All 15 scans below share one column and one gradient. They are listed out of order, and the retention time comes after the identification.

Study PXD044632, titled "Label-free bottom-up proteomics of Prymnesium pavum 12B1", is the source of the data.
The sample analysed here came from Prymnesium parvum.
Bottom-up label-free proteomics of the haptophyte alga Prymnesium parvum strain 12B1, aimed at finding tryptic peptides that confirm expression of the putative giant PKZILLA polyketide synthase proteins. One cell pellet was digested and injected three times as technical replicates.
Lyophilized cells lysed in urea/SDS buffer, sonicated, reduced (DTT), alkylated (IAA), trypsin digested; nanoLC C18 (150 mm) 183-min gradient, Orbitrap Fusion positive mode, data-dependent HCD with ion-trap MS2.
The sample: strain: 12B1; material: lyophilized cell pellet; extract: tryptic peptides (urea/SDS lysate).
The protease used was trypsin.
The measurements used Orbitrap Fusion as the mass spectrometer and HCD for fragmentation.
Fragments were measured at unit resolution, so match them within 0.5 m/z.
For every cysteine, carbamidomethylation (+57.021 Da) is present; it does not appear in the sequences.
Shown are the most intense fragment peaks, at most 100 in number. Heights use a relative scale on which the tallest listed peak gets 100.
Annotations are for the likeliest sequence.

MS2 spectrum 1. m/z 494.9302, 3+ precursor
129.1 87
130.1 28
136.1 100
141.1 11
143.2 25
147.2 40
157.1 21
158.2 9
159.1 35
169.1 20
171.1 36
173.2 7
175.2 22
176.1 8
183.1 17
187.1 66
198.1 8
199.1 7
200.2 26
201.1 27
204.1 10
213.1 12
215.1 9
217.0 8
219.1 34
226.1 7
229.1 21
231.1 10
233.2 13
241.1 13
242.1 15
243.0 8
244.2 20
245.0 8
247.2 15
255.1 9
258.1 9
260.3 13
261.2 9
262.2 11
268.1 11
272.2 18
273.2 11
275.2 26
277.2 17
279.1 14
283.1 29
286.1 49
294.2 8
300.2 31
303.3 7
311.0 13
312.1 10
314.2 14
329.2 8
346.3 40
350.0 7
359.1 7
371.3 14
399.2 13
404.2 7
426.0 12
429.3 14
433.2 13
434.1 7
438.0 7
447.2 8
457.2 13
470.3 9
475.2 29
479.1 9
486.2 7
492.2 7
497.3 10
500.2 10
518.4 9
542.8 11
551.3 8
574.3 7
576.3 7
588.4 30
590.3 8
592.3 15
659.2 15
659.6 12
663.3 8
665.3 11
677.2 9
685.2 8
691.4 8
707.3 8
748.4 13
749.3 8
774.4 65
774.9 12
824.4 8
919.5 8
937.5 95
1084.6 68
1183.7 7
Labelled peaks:
- y1 +K, 147.2
- y2 +K, 275.2
- y3 +A, 346.3
- y4 +E, 475.2
- y5 +L, 588.4
- y7 +DA, 774.4
- y8 +Y, 937.5
- y9 +F, 1084.6
- y9++, 542.8
- y10 +V, 1183.7
- y10++, 592.3
- b2 +IG, 171.1
- b3 +E, 300.2
- b4 +V, 399.2
- b7 +FYD, 824.4
- y1-H2O, 129.1
- a2, 143.2
- a3, 272.2
- imm Y, 136.1
Match: IGEVFYDALEAKK [almost certain, 99%]
Eluted at 84.1 min

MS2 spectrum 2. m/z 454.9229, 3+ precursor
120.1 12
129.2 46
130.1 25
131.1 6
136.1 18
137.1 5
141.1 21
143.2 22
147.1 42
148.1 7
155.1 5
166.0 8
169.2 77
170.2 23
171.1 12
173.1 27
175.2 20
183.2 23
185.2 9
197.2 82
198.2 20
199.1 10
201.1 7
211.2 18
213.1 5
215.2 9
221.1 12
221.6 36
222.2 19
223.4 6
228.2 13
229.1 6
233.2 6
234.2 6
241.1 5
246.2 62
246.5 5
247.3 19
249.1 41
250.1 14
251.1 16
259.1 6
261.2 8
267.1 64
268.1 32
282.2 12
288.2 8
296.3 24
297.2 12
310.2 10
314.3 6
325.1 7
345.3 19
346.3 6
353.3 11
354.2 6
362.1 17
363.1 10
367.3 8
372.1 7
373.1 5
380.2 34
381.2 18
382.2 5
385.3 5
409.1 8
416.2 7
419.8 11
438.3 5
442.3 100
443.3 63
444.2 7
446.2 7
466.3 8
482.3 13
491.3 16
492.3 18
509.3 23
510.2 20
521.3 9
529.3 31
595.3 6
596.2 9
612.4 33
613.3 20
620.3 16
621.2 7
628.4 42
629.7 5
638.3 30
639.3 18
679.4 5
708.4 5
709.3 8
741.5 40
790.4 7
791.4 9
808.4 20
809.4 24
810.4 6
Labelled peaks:
- y1 +K, 147.1
- y2 +V, 246.2
- y3 +V, 345.3
- y4 +P, 442.3
- y4++, 221.6
- y6 +GI, 612.4
- y9++ +EEL, 492.3
- b2 +EH, 267.1
- b3 +L, 380.2
- b4 +E, 509.3
- b5 +E, 638.3
- b7 +LG, 808.4
- y1-H2O, 129.2
- y2-H2O, 228.2
- b2-H2O, 249.1
- b5-H2O, 620.3
- b7-H2O, 790.4
- b5-H2O M+1, 621.2
Match: EHLEELGIPVVK [almost certain, 99%]
Eluted at 75.1 min

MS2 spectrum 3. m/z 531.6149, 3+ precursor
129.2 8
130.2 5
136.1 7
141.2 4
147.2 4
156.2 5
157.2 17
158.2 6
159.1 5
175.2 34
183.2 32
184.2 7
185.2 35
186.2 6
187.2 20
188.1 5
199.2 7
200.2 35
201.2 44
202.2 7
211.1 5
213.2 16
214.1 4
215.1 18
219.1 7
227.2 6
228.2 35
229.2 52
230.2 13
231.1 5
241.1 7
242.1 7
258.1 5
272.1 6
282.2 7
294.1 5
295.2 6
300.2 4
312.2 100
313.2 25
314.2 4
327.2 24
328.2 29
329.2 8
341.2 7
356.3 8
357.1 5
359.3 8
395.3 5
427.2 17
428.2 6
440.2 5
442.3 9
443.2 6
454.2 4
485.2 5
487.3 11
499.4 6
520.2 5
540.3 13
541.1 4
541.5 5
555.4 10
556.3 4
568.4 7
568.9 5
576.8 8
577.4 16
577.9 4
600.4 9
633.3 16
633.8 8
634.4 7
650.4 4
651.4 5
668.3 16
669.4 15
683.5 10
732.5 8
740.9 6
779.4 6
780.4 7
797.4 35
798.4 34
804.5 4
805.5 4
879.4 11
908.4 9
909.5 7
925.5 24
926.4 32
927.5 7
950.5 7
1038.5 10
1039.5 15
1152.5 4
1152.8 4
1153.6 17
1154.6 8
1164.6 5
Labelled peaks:
- y1 +R, 175.2
- y2 +H, 312.2
- y3 +D, 427.2
- y4 +L, 540.3
- y5 +Q, 668.3
- y6 +E, 797.4
- y8 +LQ, 1038.5
- y9++ +N, 576.8
- y10++ +I, 633.3
- b2 +LD, 229.2
- b3 +V, 328.2
- b5 +IN, 555.4
- y1-H2O, 157.2
- y2-NH3, 295.2
- b2-H2O, 211.1
- a2, 201.2
- a3, 300.2
- y7 or b8, 925.5
- y3 M+1, 428.2
- b5 M+1, 556.3
Match: LDVINLQEQLDHR [almost certain, 99%]
Eluted at 84.3 min

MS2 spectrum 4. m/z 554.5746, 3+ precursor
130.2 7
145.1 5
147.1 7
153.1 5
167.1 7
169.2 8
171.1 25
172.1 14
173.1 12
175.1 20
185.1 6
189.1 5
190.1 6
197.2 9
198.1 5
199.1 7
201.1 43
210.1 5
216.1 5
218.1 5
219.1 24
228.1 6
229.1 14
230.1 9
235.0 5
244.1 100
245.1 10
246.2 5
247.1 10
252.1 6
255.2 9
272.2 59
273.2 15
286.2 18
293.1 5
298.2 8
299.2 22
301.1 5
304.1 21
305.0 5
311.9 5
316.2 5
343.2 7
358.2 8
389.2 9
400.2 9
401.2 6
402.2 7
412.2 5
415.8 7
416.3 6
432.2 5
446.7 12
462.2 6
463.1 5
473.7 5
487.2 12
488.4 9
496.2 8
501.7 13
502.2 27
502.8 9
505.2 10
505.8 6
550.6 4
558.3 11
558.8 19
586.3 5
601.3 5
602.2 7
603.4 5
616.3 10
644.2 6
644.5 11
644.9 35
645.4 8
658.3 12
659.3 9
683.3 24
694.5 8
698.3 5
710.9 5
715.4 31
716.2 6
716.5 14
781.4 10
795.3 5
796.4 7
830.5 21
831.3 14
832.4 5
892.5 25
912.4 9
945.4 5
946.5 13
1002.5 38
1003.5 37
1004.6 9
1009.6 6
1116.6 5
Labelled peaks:
- y1 +R, 175.1
- y2 +P, 272.2
- y3 +K, 400.2
- y3++, 201.1
- y4 +S, 487.2
- y6 +GN, 658.3
- y7 +G, 715.4
- y8 +D, 830.5
- y8++, 415.8
- y9 +D, 945.4
- y10 +G, 1002.5
- y10++, 501.7
- y11++ +L, 558.3
- y13++ +GD, 644.5
- b3 +AGD, 244.1
- b5 +MG, 432.2
- y2-NH3, 255.2
- a3, 216.1
- y8 M+1, 831.3
Match: AGDMGDLGDDGGNSKPR [almost certain, 99%]
Eluted at 31.5 min

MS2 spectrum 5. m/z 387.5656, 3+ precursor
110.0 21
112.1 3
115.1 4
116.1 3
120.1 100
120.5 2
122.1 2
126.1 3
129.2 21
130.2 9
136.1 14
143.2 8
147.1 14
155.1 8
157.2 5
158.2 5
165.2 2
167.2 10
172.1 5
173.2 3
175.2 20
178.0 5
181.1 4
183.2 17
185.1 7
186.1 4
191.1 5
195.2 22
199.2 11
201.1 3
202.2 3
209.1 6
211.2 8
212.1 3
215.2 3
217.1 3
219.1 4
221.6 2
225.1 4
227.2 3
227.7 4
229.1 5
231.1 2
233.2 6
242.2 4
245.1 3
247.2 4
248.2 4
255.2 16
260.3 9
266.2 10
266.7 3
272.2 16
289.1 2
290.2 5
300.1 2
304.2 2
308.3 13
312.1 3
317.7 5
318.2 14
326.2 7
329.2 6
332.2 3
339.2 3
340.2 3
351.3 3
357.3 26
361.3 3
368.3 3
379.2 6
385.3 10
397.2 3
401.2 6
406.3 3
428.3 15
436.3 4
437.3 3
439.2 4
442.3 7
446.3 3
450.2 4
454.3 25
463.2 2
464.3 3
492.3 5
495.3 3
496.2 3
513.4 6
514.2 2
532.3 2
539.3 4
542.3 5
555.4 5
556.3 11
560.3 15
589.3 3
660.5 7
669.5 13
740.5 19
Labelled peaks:
- y1 +R, 175.2
- y2 +P, 272.2
- y4 +GV, 428.3
- y5 +Q, 556.3
- y6 +L, 669.5
- y7 +A, 740.5
- b2 +LL, 227.2
- b4++ +GH, 211.2
- b5 +A, 492.3
- y2-NH3, 255.2
- b3-H2O, 266.2
- a2, 199.2
- imm H, 110.0
Match: LLGHALQGVPR [almost certain, 99%]
Eluted at 52.3 min

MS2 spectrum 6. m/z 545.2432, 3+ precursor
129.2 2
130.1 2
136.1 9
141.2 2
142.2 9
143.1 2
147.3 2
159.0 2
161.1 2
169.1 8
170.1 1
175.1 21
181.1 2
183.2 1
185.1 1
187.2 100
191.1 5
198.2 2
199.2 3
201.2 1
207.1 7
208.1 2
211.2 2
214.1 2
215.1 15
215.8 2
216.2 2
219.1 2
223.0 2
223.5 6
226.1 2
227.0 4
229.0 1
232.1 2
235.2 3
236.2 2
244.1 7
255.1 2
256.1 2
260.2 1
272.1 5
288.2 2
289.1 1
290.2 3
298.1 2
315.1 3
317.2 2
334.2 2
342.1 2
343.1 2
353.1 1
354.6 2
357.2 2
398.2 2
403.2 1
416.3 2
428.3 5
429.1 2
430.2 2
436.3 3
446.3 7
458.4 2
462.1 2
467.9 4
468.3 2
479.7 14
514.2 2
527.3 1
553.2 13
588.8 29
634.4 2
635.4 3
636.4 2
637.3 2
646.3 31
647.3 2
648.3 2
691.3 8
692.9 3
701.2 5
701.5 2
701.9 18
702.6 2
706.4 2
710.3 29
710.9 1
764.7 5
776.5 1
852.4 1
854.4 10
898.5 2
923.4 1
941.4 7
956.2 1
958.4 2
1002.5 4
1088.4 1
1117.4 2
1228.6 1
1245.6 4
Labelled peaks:
- y1 +R, 175.1
- y2 +D, 290.2
- y3 +R, 446.3
- y6++ +YFD, 436.3
- y7++ +S, 479.7
- y8++ +F, 553.2
- y9++ +A, 588.8
- y10++ +D, 646.3
- y11++ +Q, 710.3
- b2 +DV, 215.1
- y2-H2O, 272.1
- y3-H2O, 428.3
- y5-NH3, 691.3
- y6-NH3, 854.4
- a2, 187.2
- a3, 315.1
- imm Y, 136.1
Match: DVQDAFSYFDRDR [almost certain, 99%]
Eluted at 90.9 min

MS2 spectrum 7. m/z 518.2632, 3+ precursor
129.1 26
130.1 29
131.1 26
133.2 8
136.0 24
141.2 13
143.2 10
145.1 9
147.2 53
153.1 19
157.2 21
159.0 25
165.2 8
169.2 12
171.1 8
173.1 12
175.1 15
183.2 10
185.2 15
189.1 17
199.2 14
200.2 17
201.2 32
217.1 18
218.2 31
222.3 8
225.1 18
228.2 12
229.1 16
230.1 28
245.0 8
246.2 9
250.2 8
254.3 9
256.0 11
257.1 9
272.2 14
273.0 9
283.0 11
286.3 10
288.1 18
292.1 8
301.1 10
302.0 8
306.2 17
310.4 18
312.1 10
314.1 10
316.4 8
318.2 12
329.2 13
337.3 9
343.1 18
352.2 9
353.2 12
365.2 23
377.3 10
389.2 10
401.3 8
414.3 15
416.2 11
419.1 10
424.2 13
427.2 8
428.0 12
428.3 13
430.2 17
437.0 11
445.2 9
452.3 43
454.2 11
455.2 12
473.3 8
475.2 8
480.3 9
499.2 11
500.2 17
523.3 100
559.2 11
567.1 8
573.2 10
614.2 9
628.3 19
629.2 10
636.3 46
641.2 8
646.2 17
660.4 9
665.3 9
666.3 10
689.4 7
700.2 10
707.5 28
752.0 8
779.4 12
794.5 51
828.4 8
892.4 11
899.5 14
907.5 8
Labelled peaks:
- y1 +K, 147.2
- y2 +A, 218.2
- y3 +F, 365.2
- y4 +S, 452.3
- y5 +A, 523.3
- y6 +L, 636.3
- y7 +A, 707.5
- y8 +S, 794.5
- y9 +L, 907.5
- b2 +TD, 217.1
- b3 +T, 318.2
- b6 +QAE, 646.2
- y1-H2O, 129.1
- y1-NH3, 130.1
- y7-H2O, 689.4
- b5-H2O, 499.2
- b5-NH3, 500.2
- b6-H2O, 628.3
- a2, 189.1
Match: TDTQAELSALASFAK [almost certain, 99%]
Eluted at 101.4 min

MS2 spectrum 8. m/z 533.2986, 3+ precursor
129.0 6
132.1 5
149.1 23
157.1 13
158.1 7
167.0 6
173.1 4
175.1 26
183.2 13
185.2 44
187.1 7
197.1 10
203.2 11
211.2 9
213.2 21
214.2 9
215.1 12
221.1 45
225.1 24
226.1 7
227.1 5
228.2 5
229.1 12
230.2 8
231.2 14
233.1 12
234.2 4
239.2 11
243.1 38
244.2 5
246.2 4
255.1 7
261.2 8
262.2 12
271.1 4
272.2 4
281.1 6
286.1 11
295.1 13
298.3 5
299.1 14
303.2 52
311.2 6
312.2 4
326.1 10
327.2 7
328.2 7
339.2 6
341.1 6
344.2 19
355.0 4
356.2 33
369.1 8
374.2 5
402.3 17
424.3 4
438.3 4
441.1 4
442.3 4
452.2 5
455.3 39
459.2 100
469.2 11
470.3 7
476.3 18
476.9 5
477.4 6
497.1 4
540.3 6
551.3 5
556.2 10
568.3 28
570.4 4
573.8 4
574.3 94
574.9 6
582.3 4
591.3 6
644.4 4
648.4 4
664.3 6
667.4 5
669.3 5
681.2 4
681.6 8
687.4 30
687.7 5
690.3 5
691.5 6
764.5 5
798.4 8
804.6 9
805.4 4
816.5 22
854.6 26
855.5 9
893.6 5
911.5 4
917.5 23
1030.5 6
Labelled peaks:
- y1 +R, 175.1
- y2 +A, 246.2
- y3 +G, 303.2
- y4 +V, 402.3
- y5 +G, 459.2
- y6 +D, 574.3
- y7 +I, 687.4
- y7++, 344.2
- y8 +E, 816.5
- y9 +T, 917.5
- y10 +L, 1030.5
- b2 +VI, 213.2
- b4 +NQ, 455.3
- b5 +I, 568.3
- b8 +LTE, 911.5
- y1-H2O, 157.1
- y2-NH3, 229.1
- y3-NH3, 286.1
- y6-H2O, 556.2
- y8-H2O, 798.4
- b4-NH3, 438.3
- b5-NH3, 551.3
- b7-H2O, 764.5
- a2, 185.2
Match: VINQILTEIDGVGAR [almost certain, 99%]
Eluted at 100.2 min

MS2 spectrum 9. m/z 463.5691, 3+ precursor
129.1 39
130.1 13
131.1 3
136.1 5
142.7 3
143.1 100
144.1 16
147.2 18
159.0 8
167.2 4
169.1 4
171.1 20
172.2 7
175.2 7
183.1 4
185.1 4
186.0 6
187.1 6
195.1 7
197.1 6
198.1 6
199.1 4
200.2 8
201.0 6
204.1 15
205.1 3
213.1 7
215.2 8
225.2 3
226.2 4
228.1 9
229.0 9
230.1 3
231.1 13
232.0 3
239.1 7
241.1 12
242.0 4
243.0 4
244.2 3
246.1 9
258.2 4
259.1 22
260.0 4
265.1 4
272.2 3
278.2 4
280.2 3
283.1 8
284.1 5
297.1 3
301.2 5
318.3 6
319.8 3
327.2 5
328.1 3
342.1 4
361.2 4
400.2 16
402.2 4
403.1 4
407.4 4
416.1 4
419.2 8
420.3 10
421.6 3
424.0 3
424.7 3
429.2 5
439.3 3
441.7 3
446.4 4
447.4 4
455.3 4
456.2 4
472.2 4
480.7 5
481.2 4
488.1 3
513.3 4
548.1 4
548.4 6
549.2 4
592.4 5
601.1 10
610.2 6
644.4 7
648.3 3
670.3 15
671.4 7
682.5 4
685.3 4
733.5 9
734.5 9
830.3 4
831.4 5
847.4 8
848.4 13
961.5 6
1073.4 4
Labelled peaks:
- y1 +K, 147.2
- y2 +G, 204.1
- y3 +N, 318.3
- y4 +T, 419.2
- y7 +GKE, 733.5
- y8 +N, 847.4
- b2 +AV, 171.1
- b4 +EE, 429.2
- b4++, 215.2
- y1-H2O, 129.1
- a2, 143.1
- y8+++ or b3-NH3, 283.1
Match: AVEELNGKETNGK [almost certain, 99%]
Eluted at 16.7 min

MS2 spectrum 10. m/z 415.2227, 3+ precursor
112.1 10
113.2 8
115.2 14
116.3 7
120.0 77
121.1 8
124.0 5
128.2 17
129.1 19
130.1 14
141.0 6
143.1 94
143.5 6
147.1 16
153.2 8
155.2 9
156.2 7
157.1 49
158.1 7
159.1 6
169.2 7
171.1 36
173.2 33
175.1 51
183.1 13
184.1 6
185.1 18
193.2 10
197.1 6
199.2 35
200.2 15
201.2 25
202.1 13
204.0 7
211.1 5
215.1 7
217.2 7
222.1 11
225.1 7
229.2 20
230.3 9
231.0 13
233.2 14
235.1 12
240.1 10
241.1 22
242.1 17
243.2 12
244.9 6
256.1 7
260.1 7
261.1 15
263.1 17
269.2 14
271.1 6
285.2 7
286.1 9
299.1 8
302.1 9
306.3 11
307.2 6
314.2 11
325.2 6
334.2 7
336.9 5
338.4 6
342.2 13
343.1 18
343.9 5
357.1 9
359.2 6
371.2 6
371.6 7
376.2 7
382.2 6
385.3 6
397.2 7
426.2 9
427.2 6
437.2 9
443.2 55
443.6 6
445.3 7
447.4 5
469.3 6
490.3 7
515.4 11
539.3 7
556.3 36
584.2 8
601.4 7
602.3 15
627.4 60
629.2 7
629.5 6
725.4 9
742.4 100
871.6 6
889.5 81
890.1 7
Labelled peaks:
- y1 +R, 175.1
- y2 +M, 306.3
- y3 +H, 443.2
- y4 +I, 556.3
- y5 +A, 627.4
- y5++, 314.2
- y6 +D, 742.4
- y7 +F, 889.5
- y7++, 445.3
- b2 +VA, 171.1
- y1-H2O, 157.1
- y3-NH3, 426.2
- y4-NH3, 539.3
- y6-NH3, 725.4
- a2, 143.1
- imm F, 120.0
Match: VAALFDAIHMR [almost certain, 99%]
Eluted at 84.1 min

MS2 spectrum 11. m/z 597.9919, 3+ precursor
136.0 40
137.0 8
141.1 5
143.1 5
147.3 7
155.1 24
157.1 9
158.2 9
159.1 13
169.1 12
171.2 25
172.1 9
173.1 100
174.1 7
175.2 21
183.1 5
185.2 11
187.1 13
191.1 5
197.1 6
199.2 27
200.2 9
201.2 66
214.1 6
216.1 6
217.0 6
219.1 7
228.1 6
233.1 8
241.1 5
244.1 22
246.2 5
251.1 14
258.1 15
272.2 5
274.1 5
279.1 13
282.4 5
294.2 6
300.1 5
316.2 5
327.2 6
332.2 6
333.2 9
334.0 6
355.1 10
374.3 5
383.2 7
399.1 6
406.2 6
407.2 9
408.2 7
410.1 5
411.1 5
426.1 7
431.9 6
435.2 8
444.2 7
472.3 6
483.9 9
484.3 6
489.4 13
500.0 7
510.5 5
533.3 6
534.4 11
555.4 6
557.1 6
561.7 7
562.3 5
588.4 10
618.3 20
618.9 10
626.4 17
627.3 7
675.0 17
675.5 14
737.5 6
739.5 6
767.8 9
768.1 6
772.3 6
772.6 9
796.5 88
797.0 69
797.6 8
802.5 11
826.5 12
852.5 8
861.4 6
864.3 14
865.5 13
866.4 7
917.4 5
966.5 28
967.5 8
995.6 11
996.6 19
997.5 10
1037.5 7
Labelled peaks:
- y1 +R, 175.2
- y3 +GT, 333.2
- y5 +GV, 489.4
- y6 +V, 588.4
- y7 +S, 675.5
- y8 +P, 772.6
- y10 +PP, 966.5
- y10++, 483.9
- y12++ +LR, 618.3
- y13++ +I, 675.0
- y14++ +E, 739.5
- y15++ +G, 768.1
- y16++ +G, 796.5
- b2 +AE, 201.2
- b5 +GGE, 444.2
- b8 +ILR, 826.5
- y1-H2O, 157.1
- y3-NH3, 316.2
- y5-NH3, 472.3
- b2-H2O, 183.1
- a2, 173.1
- y1-NH3 or b4++, 158.2
- b3 or y2-H2O, 258.1
- y10 M+1, 967.5
Match: AEGGEILRPPPSVGVGTR [almost certain, 99%]
Eluted at 63.8 min

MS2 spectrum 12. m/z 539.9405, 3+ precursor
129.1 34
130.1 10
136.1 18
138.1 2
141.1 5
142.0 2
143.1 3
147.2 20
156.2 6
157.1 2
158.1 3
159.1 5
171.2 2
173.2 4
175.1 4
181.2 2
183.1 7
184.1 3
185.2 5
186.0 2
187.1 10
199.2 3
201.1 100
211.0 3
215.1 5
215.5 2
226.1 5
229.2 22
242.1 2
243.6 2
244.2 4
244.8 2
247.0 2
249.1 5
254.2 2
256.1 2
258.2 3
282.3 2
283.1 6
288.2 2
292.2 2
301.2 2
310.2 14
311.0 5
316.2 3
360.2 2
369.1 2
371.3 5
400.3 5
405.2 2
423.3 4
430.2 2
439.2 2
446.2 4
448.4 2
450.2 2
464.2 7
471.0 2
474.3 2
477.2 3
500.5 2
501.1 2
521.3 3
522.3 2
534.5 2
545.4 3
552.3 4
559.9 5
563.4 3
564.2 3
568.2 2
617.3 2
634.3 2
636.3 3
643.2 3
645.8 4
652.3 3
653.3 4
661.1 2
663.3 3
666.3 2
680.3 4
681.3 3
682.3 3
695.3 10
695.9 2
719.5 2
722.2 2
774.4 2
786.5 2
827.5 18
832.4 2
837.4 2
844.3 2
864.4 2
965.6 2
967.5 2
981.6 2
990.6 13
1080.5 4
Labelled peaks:
- y1 +K, 147.2
- y2 +Y, 310.2
- y3 +L, 423.3
- y4 +E, 552.3
- y5 +Q, 680.3
- y6 +F, 827.5
- y7 +Y, 990.6
- y8++ +K, 559.9
- y11++ +VGD, 695.3
- b2 +DL, 229.2
- y1-H2O, 129.1
- a2, 201.1
- imm Y, 136.1
Match: DLVGDKYFQELYK [almost certain, 99%]
Eluted at 94.0 min

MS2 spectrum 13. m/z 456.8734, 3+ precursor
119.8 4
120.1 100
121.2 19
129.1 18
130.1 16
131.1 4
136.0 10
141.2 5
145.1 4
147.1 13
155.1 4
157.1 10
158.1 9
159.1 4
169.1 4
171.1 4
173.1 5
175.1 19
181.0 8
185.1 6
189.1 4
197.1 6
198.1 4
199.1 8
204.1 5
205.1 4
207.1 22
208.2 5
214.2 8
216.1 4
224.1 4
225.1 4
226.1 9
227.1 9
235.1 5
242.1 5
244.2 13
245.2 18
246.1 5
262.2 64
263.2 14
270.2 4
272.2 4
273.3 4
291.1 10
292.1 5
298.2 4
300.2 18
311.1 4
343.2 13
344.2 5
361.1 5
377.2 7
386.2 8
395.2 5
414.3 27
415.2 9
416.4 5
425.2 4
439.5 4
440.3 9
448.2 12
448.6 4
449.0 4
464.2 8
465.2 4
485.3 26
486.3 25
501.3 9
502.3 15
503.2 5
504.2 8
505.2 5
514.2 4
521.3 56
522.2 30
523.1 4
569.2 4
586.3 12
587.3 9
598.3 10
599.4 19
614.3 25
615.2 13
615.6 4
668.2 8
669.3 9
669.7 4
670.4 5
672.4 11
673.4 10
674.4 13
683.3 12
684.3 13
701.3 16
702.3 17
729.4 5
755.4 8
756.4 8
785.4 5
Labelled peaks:
- y1 +R, 175.1
- y2 +S, 262.2
- y3 +D, 377.2
- y4 +S, 464.2
- y5 +G, 521.3
- y6 +F, 668.2
- y7 +S, 755.4
- b2 +RG, 214.2
- b3 +E, 343.2
- b4 +A, 414.3
- b5 +A, 485.3
- b6 +E, 614.3
- b7 +S, 701.3
- y1-H2O, 157.1
- y2-H2O, 244.2
- y2-NH3, 245.2
- y5-NH3, 504.2
- b2-NH3, 197.1
- a1, 129.1
- imm F, 120.1
- b4 M+1, 415.2
- y4 M+1, 465.2
- b6 M+1, 615.2
Match: RGEAAESFGSDSR [almost certain, 99%]
Eluted at 21.5 min

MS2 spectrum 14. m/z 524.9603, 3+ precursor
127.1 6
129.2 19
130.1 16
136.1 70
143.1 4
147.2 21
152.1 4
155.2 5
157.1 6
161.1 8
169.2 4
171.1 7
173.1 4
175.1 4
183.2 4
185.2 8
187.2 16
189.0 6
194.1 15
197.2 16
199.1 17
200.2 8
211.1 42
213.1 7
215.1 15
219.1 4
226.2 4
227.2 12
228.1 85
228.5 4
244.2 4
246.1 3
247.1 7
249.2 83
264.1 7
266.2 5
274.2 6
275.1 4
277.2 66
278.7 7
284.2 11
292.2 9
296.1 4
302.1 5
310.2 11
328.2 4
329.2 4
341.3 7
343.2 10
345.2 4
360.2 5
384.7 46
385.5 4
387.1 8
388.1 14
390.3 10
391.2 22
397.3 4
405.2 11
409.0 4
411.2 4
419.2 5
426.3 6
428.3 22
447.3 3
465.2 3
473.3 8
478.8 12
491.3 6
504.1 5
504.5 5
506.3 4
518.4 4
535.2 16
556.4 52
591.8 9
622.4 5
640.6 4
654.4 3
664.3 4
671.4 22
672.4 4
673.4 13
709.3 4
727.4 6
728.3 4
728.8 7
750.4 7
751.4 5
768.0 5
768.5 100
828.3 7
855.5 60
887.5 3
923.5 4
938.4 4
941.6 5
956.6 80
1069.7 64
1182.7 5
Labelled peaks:
- y1 +K, 147.2
- y3 +PV, 343.2
- y5 +GR, 556.4
- y6 +D, 671.4
- y7 +P, 768.5
- y7++, 384.7
- y8 +S, 855.5
- y8++, 428.3
- y9 +T, 956.6
- y9++, 478.8
- y10 +L, 1069.7
- y10++, 535.2
- y11 +I, 1182.7
- y11++, 591.8
- y12++ +Y, 673.4
- b2 +VQ, 228.1
- b3 +Y, 391.2
- y1-H2O, 129.2
- y6-NH3, 654.4
- y7-H2O, 750.4
- b2-NH3, 211.1
- imm Y, 136.1
- y6 M+1, 672.4
Match: VQYILTSPDGRPVK [almost certain, 99%]
Eluted at 58.2 min

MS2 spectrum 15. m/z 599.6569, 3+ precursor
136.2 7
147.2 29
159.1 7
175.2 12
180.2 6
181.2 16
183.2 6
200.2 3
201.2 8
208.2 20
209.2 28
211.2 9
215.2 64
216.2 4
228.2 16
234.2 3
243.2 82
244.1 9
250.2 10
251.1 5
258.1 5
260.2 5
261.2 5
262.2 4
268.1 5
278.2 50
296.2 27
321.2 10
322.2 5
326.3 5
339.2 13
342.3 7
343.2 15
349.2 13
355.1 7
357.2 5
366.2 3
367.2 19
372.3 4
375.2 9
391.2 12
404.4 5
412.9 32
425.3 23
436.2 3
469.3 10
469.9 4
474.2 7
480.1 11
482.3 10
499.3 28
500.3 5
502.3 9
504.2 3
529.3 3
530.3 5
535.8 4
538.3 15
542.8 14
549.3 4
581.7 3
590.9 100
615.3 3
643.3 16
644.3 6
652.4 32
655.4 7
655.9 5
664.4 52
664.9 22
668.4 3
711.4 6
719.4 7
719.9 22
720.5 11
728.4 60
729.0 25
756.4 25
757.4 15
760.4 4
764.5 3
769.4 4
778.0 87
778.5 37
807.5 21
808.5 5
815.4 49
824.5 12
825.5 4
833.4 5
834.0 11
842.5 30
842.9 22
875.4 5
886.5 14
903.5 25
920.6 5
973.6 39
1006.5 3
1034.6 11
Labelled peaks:
- y1 +R, 175.2
- y3 +PA, 343.2
- y4 +R, 499.3
- y4++, 250.2
- y7 +PLD, 824.5
- y7++, 412.9
- y8++ +L, 469.3
- y9++ +F, 542.8
- y11++ +EN, 664.4
- y13++ +VQ, 778.0
- y14++ +E, 842.5
- b2 +IE, 243.2
- b3 +V, 342.3
- b8, 973.6
- b9++ +P, 535.8
- y2-H2O, 228.2
- y3-NH3, 326.3
- y4-NH3, 482.3
- a2, 215.2
- y4 M+1, 500.3
- y7 M+1, 825.5
Match: IEVQENFLPLDRPAR [almost certain, 99%]
Eluted at 83.2 min